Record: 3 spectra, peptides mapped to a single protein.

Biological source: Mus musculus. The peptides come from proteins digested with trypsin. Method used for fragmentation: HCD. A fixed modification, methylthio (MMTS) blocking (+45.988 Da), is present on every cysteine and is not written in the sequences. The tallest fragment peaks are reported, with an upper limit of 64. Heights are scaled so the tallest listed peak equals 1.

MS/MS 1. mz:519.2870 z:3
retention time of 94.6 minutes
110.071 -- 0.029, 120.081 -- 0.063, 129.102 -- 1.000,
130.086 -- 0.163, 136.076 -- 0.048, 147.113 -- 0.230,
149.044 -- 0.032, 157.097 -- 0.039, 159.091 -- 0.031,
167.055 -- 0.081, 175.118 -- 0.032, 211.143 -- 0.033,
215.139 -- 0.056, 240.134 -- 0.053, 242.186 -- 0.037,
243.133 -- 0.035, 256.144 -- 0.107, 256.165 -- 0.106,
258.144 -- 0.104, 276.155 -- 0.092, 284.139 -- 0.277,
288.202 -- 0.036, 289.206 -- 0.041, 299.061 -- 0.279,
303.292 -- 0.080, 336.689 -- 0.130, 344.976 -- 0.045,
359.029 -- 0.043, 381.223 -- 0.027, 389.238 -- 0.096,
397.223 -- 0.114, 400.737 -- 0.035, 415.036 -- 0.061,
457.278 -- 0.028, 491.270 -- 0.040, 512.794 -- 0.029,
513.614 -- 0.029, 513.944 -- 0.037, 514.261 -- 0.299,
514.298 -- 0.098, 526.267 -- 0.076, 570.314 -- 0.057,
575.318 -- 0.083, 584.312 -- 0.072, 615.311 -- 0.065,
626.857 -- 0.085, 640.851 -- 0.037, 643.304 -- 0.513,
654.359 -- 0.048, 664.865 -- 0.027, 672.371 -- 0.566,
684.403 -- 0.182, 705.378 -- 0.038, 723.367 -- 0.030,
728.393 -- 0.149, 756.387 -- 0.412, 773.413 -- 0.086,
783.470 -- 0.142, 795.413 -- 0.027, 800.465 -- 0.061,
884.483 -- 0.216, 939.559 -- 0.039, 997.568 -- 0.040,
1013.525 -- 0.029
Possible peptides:
#1 RELDELKPWIEK [confident, 99%]
Fragment annotation: y1-H2O+ 129.102 | y5+ 672.371 | b5+ 643.304 | b6+ 756.387 | b4+ 514.261 | internal PW 284.139 | y1+ 147.113 | b7+ 884.483 | y1-NH3+ 130.086 | a6+ 728.393 | y5++ 336.689 | internal PWI 397.223 | internal PW-CO 256.144 | y2-H2O+ 258.144 | y3+ 389.238 | y2+ 276.155 | y4+ 575.318 | internal PWIE 526.267 | b9++ 584.312 | a5+ 615.311 | y6+ 800.465 | internal EL-CO 215.139 | y5-H2O+ 654.359 | b8++ 491.270 | b11++ 705.378 | precursor-NH3+++ isotope 513.944 | internal LK 242.186 | b10++ 640.851 | y6++ 400.737 | internal EL 243.133 | immonium W 159.091 | y8-H2O++ 512.794 | precursor-NH3+++ 513.614 | y7++ 457.278 | b3-H2O+ 381.223

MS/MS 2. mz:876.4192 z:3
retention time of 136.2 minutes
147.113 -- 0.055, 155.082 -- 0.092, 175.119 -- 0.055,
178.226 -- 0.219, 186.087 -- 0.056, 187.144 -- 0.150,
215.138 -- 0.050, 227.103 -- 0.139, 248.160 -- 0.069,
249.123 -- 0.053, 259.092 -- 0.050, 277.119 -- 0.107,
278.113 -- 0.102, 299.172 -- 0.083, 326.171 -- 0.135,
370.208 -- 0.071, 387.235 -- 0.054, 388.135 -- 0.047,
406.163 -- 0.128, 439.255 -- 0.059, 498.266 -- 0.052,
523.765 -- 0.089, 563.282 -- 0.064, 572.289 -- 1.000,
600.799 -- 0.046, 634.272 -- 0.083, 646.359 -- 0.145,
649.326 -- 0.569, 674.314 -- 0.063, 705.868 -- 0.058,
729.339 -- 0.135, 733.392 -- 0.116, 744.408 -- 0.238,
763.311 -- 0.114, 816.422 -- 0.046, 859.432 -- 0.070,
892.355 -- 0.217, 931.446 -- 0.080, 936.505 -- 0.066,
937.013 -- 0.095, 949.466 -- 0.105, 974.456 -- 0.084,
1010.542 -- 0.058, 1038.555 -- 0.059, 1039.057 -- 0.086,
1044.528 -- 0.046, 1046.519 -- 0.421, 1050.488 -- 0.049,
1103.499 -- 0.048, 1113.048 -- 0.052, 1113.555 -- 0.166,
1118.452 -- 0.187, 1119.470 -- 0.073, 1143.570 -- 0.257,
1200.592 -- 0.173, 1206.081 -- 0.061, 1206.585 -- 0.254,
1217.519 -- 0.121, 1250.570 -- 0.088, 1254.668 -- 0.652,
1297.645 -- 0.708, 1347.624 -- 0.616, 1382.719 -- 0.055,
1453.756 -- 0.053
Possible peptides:
#1 FEEVEEEPEVIPGPPSESPGMLTK [confident, 99%]
Fragment annotation: y11++ 572.289 | y13+ 1297.645 | y13++ 649.326 | y10+ 1046.519 | y11+ 1143.570 | b7+ 892.355 | b9+ 1118.452 | y12+ 1200.592 | internal LT-CO 187.144 | y6+ 646.359 | internal EP 227.103 | internal PEV 326.171 | b3+ 406.163 | b10+ 1217.519 | y7+ 733.392 | b6+ 763.311 | b2+ 277.119 | y9+ 949.466 | internal PG 155.082 | y10++ 523.765 | b5+ 634.272 | y9-H2O+ 931.446 | y2+ 248.160 | y11-H2O++ 563.282 | internal PEVI 439.255 | y14++ 705.868 | y1+ 147.113 | a2+ 249.123 | internal LT 215.138 | internal EE 259.092 | internal EEE 388.135 | y12++ 600.799

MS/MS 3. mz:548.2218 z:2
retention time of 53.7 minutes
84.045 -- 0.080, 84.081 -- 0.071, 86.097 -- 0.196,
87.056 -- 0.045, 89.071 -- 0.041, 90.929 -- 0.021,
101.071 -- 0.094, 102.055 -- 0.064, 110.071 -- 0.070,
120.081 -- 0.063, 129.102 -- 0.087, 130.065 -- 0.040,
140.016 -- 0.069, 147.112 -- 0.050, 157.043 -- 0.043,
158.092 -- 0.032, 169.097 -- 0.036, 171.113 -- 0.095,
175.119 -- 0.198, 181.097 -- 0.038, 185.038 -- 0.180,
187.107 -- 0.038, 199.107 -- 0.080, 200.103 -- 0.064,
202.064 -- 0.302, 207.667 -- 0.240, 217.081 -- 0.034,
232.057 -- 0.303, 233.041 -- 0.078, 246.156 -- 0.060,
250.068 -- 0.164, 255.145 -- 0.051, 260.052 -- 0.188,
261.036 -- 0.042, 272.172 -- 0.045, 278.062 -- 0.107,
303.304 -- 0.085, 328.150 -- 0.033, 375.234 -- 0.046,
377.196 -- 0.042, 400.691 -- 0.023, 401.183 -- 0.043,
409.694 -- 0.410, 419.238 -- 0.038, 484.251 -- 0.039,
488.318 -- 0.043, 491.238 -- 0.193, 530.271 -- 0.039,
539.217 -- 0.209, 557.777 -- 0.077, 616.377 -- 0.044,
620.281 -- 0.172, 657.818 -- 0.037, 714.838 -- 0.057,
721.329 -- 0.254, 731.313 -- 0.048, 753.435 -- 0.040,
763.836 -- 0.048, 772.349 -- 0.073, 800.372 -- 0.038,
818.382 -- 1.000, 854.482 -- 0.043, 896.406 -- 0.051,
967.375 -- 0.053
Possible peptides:
#1 QCPTENMAR [confident, 99%]
Fragment annotation: y7+ 818.382 | y7++ 409.694 | y6+ 721.329 | precursor-H2O++ 539.217 | y1+ 175.119 | y4+ 491.238 | b2-H2O+ 260.052 | y5+ 620.281 | a2+ 250.068 | b2+ 278.062 | internal PT-CO 171.113 | a1+ 101.071 | immonium E-H2O 84.045 | internal PT 199.107 | immonium E 102.055 | y2+ 246.156 | y8+ 967.375 | immonium N 87.056 | y7-NH3++ 401.183 | y3+ 377.196 | b2-NH3+ 261.036 | y7-H2O+ 800.372 | internal PT-H2O 181.097 | internal PTE 328.150 | y1-NH3+ 158.092 | y7-H2O++ 400.691

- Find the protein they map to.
  U4/U6 small nuclear ribonucleoprotein Prp3 (Prpf3, Q922U1).

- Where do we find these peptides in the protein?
  RELDELKPWIEK (6-17), FEEVEEEPEVIPGPPSESPGMLTK (116-139), QCPTENMAR (650-658).

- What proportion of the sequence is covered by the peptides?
  The sequence coverage is 45 of 683 residues, equal to 7%.